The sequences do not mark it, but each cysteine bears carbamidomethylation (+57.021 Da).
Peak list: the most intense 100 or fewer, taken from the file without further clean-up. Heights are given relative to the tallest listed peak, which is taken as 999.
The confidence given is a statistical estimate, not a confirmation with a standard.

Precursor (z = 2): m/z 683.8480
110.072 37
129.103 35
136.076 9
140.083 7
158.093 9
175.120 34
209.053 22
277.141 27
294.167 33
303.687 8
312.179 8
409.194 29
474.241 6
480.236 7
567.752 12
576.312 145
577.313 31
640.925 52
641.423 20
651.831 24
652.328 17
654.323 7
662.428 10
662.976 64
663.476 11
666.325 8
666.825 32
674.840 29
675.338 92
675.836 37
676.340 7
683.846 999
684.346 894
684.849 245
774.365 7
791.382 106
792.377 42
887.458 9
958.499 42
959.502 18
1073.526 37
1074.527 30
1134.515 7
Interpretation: HRDAPVDVGASSR
Reliability: 0.99
Other contenders: n/a
Modifications: none
Share of listed intensity explained: 88%
Bond coverage: 6 of 12
Measured neutral mass: 1365.681 Da
Residues the ladder does not order: H1-R2, P5-D7, V8-G9, A10-S12
Peaks accounted for: 175.120 y1 +R; 576.312 y6; 887.458 y9 +PVD; 958.499 y10 +A; 1073.526 y11 +D; 294.167 b2 +HR; 409.194 b3 +D; 480.236 b4 +A; 791.382 b7 +PVD; 474.241 b9(2+) +VG; 158.093 y1-NH3; 277.141 b2-NH3; 674.840 precursor-H2O(2+); 675.338 precursor-NH3(2+); 683.846 precursor(2+); 110.072 imm. H; 577.313 y6 M+1; 675.836 precursor-NH3(2+) M+1; 676.340 precursor-NH3(2+) M+2; 684.346 precursor(2+) M+1; 684.849 precursor(2+) M+2; 959.502 y10 M+1; 1074.527 y11 M+1

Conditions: The sample was sourced from Burkholderia sp. H5.7(2011). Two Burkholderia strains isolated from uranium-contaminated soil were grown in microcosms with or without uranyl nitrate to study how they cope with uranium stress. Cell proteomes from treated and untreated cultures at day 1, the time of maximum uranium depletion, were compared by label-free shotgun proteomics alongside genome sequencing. Sample details: strain: SRS-46; genome: SAMN08567954; material: cells; treatment: uranyl nitrate; dose: 1000 µM uranium; time: 1 day; medium: 4 M medium with 0.04% yeast extract. The proteins had been digested by trypsin. The instrument used was Q Exactive.